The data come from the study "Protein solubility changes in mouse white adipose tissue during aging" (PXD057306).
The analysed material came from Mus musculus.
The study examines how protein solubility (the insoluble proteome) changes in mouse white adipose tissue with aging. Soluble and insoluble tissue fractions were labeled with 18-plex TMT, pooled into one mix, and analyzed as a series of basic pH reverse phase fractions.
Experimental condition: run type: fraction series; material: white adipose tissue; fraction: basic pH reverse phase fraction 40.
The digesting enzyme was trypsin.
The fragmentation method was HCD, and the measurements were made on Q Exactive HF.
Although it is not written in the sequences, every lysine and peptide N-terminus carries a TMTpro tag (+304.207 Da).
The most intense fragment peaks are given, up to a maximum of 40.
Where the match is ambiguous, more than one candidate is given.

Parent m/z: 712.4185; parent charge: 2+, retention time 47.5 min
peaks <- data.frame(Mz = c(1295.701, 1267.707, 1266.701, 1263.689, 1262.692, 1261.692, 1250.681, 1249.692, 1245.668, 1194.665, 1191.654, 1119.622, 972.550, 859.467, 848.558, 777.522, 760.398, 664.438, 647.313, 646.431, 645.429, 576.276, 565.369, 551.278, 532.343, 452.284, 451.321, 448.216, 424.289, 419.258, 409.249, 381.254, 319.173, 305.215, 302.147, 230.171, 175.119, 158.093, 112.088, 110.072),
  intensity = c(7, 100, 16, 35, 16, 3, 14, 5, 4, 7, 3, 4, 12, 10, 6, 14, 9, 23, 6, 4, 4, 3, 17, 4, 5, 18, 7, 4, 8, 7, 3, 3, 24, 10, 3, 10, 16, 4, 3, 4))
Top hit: FIVLAQEGSR
P(correct): 99%
Formula: C58[13C]7H107N15[15N]2O18 | Mass error: +4.8 ppm | Bonds covered: 8 of 9 | Species: Mus musculus | Stretches of unproven order: G8-S9
Matched peaks: y3+ 319.173, b3+ 664.438, b1+ 452.284, b2+ 565.369, y1+ 175.119, b4+ 777.522, y9+ 972.550, y8+ 859.467, intact tag 305.215, y7+ 760.398, a1+ 424.289, b5+ 848.558, y6+ 647.313, y1-NH3+ 158.093, y4+ 448.216, b3-H2O+ 646.431, R-NH3 immonium 112.088, y3-NH3+ 302.147, y5+ 576.276